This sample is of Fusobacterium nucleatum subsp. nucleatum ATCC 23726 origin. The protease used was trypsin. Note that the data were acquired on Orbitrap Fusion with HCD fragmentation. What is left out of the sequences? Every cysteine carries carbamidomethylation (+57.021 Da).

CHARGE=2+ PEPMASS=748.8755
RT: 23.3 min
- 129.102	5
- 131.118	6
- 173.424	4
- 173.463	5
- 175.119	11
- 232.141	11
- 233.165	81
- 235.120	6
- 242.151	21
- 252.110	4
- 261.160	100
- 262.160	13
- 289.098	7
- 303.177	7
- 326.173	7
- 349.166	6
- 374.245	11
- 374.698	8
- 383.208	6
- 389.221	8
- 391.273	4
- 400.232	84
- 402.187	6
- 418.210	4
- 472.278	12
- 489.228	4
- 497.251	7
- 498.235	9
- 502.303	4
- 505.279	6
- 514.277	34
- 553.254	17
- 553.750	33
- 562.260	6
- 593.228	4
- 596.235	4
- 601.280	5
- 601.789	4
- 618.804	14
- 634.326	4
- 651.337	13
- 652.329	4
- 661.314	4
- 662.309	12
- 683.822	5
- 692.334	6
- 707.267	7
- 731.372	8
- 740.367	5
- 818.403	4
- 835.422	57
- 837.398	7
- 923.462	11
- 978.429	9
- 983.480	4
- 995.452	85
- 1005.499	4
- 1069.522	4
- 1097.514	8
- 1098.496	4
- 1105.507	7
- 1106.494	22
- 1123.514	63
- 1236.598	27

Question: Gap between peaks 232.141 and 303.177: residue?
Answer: Subtraction gives 71.036, which matches the residue mass of alanine (A) (71.037).

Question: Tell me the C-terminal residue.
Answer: R (arginine).

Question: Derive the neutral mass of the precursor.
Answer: 1495.736 Da, calculated as (m/z − 1.00728) × 2.

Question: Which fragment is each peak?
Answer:
- 175.119: y1
- 232.141: y2
- 303.177: y3
- 400.232: y4
- 514.277: y5
- 651.337: y6
- 326.173: y6++
- 374.698: y7++
- 835.422: y8
- 418.210: y8++
- 995.452: y9
- 498.235: y9++
- 1123.514: y10
- 562.260: y10++
- 1236.598: y11
- 618.804: y11++
- 692.334: y12++
- 261.160: b2
- 374.245: b3
- 502.303: b4
- 983.480: b8
- 1097.514: b9
- 383.208: y4-NH3
- 497.251: y5-NH3
- 731.372: y7-NH3
- 818.403: y8-NH3
- 978.429: y9-NH3
- 489.228: y9-H2O++
- 1105.507: y10-H2O
- 1106.494: y10-NH3
- 553.254: y10-H2O++
- 553.750: y10-NH3++
- 683.822: y12-NH3++
- 233.165: a2
- 740.367: precursor-NH3++
- 235.120: int(PH)
- 242.151: int(IQ)
- 252.110: int(HN)
- 289.098: int(QC)
- 349.166: int(PHN)
- 389.221: int(FIQ)

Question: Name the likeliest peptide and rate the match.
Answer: LFIQCSPHNPAGR
Estimated confidence: confident, 99%

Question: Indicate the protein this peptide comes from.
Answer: cysteine-S-conjugate beta-lyase (hly, D5RAN2), residues 168 to 180.

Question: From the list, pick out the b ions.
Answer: b2, b3, b4, b8 and b9.

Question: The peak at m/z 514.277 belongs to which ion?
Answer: You are looking at y5 at m/z 514.277, which corresponds to the last 5 residues (NPAGR), charge 1+.

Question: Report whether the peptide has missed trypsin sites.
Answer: Count: 0.